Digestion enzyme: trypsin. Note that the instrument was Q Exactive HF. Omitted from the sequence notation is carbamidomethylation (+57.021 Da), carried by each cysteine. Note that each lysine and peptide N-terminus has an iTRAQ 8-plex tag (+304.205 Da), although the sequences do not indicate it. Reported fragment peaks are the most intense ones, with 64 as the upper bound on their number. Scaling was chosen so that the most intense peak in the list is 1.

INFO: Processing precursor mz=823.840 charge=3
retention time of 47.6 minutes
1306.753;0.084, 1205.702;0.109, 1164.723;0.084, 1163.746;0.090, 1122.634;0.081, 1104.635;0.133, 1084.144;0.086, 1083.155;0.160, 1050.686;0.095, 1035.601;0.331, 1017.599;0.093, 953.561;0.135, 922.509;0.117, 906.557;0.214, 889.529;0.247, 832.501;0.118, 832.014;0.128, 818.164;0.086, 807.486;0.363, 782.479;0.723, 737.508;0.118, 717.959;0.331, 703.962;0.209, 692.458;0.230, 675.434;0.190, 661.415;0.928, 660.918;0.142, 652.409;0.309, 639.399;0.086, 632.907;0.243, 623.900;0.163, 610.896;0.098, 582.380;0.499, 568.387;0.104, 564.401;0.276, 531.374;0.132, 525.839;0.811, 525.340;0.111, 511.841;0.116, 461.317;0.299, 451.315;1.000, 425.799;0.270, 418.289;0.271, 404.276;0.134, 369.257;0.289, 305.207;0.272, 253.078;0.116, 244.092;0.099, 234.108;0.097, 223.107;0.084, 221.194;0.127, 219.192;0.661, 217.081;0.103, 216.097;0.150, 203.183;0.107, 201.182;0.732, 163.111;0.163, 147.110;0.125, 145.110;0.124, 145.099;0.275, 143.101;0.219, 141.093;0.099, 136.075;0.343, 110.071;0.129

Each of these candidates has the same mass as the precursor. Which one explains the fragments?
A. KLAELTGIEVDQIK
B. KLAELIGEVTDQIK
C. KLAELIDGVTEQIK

Answer: A (KLAELTGIEVDQIK).

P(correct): 0.99
Marked peaks:
216.097: internal DQ-CO
244.092: internal DQ
369.257: b1++
425.799: b2++
451.315: y1
461.317: b3++
525.839: b4++
564.401: y2
582.380: b5++
623.900: b6-H2O++
632.907: b6++
652.409: b7-H2O++
661.415: b7++
675.434: y3-NH3
692.458: y3
717.959: b8++
737.508: b1
782.479: b9++
807.486: y4
818.164: precursor-NH3+++
832.014: b10++
889.529: b11++
906.557: y5
953.561: b12++
1017.599: y6-H2O
1035.601: y6
1050.686: b4
1163.746: b5
1205.702: y8
1306.753: y9